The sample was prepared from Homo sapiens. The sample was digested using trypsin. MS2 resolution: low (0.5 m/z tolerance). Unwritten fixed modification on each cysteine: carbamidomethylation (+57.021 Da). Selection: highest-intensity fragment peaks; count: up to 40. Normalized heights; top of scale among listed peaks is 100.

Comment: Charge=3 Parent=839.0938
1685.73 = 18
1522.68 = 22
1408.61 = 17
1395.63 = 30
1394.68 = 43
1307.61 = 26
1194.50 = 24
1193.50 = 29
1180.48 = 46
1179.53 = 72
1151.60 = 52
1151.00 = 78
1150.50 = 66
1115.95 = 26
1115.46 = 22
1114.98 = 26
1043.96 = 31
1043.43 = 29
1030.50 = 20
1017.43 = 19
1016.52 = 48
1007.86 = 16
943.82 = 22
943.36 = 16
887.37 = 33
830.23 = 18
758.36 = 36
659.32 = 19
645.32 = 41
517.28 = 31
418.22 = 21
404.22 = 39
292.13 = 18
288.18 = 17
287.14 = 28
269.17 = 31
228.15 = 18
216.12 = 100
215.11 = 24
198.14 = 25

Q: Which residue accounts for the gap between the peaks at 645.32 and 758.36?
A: With a residue mass of 113.08, leucine or isoleucine (L/I) matches the gap of 113.04.

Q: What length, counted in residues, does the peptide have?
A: The peptide has 22 residues.

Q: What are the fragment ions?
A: 198.14 is b2-H2O, 215.11 is y2-NH3, 216.12 is b2, 269.17 is b3-H2O, 287.14 is b3, 404.22 is y4, 517.28 is y5, 645.32 is y6, 758.36 is y7, 830.23 is b8, 887.37 is y8, 943.82 is y16 2+, 1007.86 is y17 2+, 1016.52 is y9, 1017.43 is y9 iso1, 1043.96 is y18 2+, 1114.98 is y19 2+, 1151.00 is y20 2+, 1179.53 is y10, 1180.48 is y10 iso1, 1307.61 is y11, 1394.68 is y12, 1395.63 is y12 iso1, 1522.68 is y13, 1685.73 is y14

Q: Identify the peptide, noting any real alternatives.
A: {"SKAE(me)AESLYQSKYEELQITAGR": "fairly confident, 85%", "SKAEAE(me)SLYQSKYEELQITAGR": "doubtful, 5%"}
The peaks do not settle the modification site.

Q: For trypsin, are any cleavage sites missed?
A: n = 2; after K2 and K12.

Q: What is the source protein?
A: Keratin, type II cytoskeletal 1 (KRT1, P04264), residues 365 to 386.